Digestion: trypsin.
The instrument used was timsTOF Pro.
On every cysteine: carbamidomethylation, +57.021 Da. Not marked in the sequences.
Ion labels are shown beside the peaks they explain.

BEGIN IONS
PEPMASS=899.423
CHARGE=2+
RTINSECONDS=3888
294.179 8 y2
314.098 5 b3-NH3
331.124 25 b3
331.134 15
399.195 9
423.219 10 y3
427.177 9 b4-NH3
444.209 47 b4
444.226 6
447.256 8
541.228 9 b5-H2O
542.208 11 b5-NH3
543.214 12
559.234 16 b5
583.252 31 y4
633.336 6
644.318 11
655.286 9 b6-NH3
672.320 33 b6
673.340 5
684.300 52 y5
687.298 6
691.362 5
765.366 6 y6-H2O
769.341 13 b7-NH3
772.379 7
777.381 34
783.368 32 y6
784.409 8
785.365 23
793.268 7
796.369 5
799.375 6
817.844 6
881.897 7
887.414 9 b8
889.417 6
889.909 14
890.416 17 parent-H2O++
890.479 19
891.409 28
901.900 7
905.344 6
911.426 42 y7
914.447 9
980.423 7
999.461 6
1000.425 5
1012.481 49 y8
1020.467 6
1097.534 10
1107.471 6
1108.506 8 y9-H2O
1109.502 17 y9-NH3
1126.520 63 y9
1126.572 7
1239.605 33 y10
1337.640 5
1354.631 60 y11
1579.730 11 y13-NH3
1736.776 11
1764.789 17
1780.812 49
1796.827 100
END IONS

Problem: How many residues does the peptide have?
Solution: The peptide is 15 residues long.

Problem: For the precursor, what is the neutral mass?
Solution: Evaluating 2 × (m/z − 1.00728) gives 1796.831 Da.

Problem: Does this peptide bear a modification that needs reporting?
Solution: Negative.

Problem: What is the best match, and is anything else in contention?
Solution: SNELDLNTQVTCEFK
Conf.: secure

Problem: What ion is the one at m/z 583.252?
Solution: The identity of the m/z 583.252 peak is y4: the last 4 residues (CEFK), charge 1+.

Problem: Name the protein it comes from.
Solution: Ig-like domain-containing protein (A0A8C9Z2A6, Sander lucioperca), residues 294 to 308; it is shared, with other genes numbering 1.

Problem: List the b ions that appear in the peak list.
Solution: b3, b4, b5, b6 and b8.

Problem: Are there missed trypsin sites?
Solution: Missed cleavages: none.